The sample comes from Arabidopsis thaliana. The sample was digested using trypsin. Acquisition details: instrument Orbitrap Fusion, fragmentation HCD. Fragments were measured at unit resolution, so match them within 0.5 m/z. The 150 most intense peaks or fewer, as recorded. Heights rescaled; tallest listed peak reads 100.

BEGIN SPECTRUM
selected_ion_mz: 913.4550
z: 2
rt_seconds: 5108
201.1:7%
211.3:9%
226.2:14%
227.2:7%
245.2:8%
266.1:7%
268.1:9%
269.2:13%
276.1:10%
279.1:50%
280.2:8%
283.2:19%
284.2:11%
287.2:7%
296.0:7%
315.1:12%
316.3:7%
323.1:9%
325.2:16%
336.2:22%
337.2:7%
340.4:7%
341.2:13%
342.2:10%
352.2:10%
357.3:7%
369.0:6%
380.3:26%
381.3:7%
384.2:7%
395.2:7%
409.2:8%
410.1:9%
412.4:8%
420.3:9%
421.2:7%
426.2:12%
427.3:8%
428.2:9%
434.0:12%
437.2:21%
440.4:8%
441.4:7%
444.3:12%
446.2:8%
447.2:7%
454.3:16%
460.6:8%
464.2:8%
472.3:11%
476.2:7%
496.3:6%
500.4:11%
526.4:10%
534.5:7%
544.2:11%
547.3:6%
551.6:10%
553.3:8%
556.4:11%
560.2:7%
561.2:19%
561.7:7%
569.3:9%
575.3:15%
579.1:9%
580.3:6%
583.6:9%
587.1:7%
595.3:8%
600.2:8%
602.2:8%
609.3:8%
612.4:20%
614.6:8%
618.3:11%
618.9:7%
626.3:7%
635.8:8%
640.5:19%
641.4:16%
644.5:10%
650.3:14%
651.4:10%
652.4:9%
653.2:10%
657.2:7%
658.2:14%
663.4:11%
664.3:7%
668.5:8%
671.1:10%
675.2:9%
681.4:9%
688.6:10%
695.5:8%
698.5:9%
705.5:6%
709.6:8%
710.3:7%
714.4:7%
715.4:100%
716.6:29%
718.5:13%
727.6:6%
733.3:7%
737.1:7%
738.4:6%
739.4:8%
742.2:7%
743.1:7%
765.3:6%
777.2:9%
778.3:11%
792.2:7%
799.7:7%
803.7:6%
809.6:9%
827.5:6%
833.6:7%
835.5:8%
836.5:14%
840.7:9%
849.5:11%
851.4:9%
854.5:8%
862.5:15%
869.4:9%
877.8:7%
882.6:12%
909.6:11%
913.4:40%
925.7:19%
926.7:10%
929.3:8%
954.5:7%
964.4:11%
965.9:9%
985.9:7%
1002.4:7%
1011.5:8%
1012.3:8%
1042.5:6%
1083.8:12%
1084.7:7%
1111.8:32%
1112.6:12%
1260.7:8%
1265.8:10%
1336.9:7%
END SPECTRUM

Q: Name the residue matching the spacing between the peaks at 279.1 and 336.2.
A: For a gap of 57.1, the match is glycine (G), with residue mass 57.0.

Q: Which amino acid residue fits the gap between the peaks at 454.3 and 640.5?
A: Between the peaks lies a gap of 186.2, matching tryptophan (W), for which the residue mass is 186.1.

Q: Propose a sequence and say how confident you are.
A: WPLGWPVGAFPGPQGPY
Estimated confidence: 99%
Other possibilities: none

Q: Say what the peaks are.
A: b2-H2O at 266.1, y2 at 279.1, y3 at 336.2, y4-H2O at 446.2, b4 at 454.3, y4 at 464.2, y5 at 561.2, a5 at 612.4, y6 at 618.3, b5 at 640.5, y7 at 715.4, y7 isotope at 716.6, b7 at 836.5, y8 at 862.5, b9 at 964.4, b10 at 1111.8, b10 isotope at 1112.6, b12 at 1265.8

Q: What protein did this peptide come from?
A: Glutamine synthetase, chloroplastic/mitochondrial (GLN2, Q43127), residues 199 to 215; it is shared, with other genes numbering 2.

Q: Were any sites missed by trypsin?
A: Count: 0.

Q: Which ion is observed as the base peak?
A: Peak at m/z 715.4, assigned y7: the last 7 residues (PGPQGPY), charge 1+.

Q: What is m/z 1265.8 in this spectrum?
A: You are looking at b12 at m/z 1265.8, which corresponds to the first 12 residues (WPLGWPVGAFPG), charge 1+.